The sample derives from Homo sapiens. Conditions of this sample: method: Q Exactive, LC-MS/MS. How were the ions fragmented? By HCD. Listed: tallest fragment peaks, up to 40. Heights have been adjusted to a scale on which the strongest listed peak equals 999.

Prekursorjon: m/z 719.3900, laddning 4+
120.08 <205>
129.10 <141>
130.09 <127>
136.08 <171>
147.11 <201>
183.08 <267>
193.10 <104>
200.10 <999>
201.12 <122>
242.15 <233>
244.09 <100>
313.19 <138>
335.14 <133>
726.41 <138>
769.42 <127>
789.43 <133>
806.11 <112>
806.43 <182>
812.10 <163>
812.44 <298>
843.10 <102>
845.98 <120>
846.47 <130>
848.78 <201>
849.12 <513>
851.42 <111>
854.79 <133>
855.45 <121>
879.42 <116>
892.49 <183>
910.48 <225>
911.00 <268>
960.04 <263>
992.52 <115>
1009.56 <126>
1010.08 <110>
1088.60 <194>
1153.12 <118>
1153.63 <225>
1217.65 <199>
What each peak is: 147.11 is y1 +K, 789.43 is y14 2+, 845.98 is y15 2+ +L, 960.04 is y17 2+ +VE, 1009.56 is y18 2+ +V, 1088.60 is y20 2+ +GT, 1153.12 is y21 2+ +E, 1217.65 is y22 2+ +E, 812.10 is y22 3+, 854.79 is y23 3+ +Q, 892.49 is y24 3+ +I, 200.10 is b2 +AQ, 313.19 is b3 +I, 806.43 is b15 2+, 129.10 is y1-H2O, 130.09 is y1-NH3, 183.08 is b2-NH3, 201.12 is int TV, 242.15 is int QI, 812.44 is y22 3+ isotope, 1153.63 is y21 2+ isotope
Candidate: AQIQEEGTVVELTGRQSSEITRTITK [fairly high]
Source protein: Alpha-2-macroglobulin (A2M, P01023)
Residues: 324-349